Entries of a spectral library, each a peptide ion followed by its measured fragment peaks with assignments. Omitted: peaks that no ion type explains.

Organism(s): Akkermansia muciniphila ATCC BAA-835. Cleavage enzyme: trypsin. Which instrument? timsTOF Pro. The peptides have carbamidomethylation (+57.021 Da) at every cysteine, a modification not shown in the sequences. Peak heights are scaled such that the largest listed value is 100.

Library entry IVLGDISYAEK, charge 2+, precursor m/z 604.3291
#1 213.158 (3) <b2>
#2 286.140 (2) <internal LGD>
#3 347.190 (3) <y3>
#4 373.171 (2) <internal GDIS>
#5 385.208 (2) <internal VLGD>
#6 404.203 (1) <y7-H2O 2+>
#7 498.293 (2) <b5>
#8 510.254 (11) <y4>
#9 547.791 (2) <y10 2+>
#10 597.286 (22) <y5>
#11 693.347 (2) <y6-NH3>
#12 710.375 (12) <y6>
#13 807.390 (1) <y7-H2O>
#14 825.392 (11) <y7>
#15 865.410 (3) <y8-NH3>
#16 882.419 (66) <y8>
#17 995.504 (100) <y9>
#18 1094.557 (5) <y10>
Estimated probability: 99%

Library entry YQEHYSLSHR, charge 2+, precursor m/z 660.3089
#1 292.125 (2) <b2>
#2 399.214 (1) <y3>
#3 421.168 (2) <b3>
#4 505.741 (2) <y8-H2O 2+>
#5 558.233 (2) <b4>
#6 570.269 (3) <y9-NH3 2+>
#7 578.776 (1) <y9 2+>
#8 599.330 (3) <y5>
#9 651.795 (3) <precursor-NH3 2+>
#10 721.299 (5) <b5>
#11 762.386 (4) <y6>
#12 899.440 (2) <y7>
#13 1028.490 (8) <y8>
#14 1156.551 (3) <y9>
#15 1319.608 (100) <precursor>
Estimated probability: 99%

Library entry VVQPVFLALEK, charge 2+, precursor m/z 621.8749
#1 314.170 (3) <internal ALE>
#2 327.203 (14) <b3>
#3 344.198 (7) <internal PVF>
#4 401.250 (3) <y7-H2O 2+>
#5 457.279 (6) <internal PVFL>
#6 460.280 (4) <y4>
#7 528.321 (13) <internal PVFLA>
#8 573.354 (18) <y5>
#9 720.422 (25) <y6>
#10 819.487 (6) <y7>
#11 916.551 (100) <y8>
#12 1026.597 (57) <y9-H2O>
#13 1044.609 (9) <y9>
Estimated probability: 99%